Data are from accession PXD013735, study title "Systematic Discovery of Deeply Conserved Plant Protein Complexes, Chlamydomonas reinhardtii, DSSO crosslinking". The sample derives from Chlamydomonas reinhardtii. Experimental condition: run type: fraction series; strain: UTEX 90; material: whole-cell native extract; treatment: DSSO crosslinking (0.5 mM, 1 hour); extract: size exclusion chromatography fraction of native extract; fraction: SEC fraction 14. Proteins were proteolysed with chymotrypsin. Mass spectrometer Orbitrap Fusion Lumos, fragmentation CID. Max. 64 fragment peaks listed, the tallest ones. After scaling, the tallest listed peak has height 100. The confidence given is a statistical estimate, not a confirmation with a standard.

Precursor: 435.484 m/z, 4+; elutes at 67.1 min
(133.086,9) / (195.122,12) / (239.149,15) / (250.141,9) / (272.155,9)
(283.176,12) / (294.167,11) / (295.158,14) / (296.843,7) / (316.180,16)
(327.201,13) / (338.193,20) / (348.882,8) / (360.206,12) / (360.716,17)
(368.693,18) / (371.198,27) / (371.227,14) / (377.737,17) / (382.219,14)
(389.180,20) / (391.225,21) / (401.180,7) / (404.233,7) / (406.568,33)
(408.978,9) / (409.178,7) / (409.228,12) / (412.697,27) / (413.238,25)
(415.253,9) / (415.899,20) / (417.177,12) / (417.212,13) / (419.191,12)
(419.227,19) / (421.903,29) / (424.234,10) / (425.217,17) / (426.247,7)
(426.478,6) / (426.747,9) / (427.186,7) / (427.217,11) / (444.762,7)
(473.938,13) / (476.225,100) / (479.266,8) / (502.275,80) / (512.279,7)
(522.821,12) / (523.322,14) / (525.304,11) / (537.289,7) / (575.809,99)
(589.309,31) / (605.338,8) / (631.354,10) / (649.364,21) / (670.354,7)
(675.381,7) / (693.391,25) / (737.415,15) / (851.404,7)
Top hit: VRPRPNPADFLRDW
Assignment confidence: 0.99
Runners-up: none
PTMs: none
Molecular formula: C79H119N25O20
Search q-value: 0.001
Protein: NmrA-like domain-containing protein (CHLRE_02g142146v5, A8JDK2)
Measured neutral mass: 1737.907 Da
Order taken from the database: V1-N6, P7-A8
Assigned peaks: 239.15 -> b2-NH3, 295.16 -> y4++, 296.84 -> b8+++, 360.72 -> b6++, 368.69 -> y5++, 421.90 -> b11+++, 444.76 -> b8++, 473.94 -> b12+++, 476.23 -> y3, 502.28 -> b9++, 512.28 -> b13+++, 575.81 -> b10++, 589.31 -> y4, 851.40 -> y6